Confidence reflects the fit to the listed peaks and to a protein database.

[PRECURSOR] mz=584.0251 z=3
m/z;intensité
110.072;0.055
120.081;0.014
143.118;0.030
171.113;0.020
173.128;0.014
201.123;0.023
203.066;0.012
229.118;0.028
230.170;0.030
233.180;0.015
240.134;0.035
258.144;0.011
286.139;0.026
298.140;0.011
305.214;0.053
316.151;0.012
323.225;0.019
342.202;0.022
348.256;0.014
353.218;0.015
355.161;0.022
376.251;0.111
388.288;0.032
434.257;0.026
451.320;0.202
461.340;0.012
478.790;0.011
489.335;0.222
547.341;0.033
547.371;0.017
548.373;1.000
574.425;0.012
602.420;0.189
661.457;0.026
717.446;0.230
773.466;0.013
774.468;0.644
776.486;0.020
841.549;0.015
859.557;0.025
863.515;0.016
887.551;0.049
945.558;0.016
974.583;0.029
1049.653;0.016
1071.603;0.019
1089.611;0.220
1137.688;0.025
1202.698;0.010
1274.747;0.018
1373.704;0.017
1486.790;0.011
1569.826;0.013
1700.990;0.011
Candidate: (+304.21)-ALLDGLSDLPK(+304.21)
Confidence: near certain, 99%
Modified residues: a TMTpro tag on the N-terminus and a TMTpro tag on K11; Formula: C67[13C]14H138N14[15N]4O23; Calculated mass: 1749.0533 Da; Mass error: +0.1 ppm; Residues whose order the peaks leave open: none
Marked peaks: {"int GL-CO": 143.118, "int GL": 171.113, "int LS-CO": 173.128, "int LS": 201.123, "int SD": 203.066, "int LD": 229.118, "int GLS-H2O": 240.134, "int GLS": 258.144, "int LDG": 286.139, "int LSD-H2O": 298.140, "intact tag": 305.214, "int LSD": 316.151, "int LLD": 342.202, "a1": 348.256, "b1": 376.251, "y1": 451.320, "a2": 461.340, "b2": 489.335, "y2": 548.373, "a3": 574.425, "b3": 602.420, "y3": 661.457, "b4": 717.446, "b5": 774.468, "y4": 776.486, "a6": 859.557, "y5": 863.515, "b6": 887.551, "b7": 974.583, "b8-H2O": 1071.603, "b8": 1089.611, "b9": 1202.698}

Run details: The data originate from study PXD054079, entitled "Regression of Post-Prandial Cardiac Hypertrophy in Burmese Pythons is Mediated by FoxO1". Source species: Python bivittatus. Experimental condition: material: heart ventricle tissue; mixed: pooled feeding timepoints (TMT multiplex). Proteolysis: trypsin. Measurements were performed with Q Exactive HF-X as the instrument. Fragment m/z values are singly charged equivalents where a charge could be assigned, and as recorded otherwise.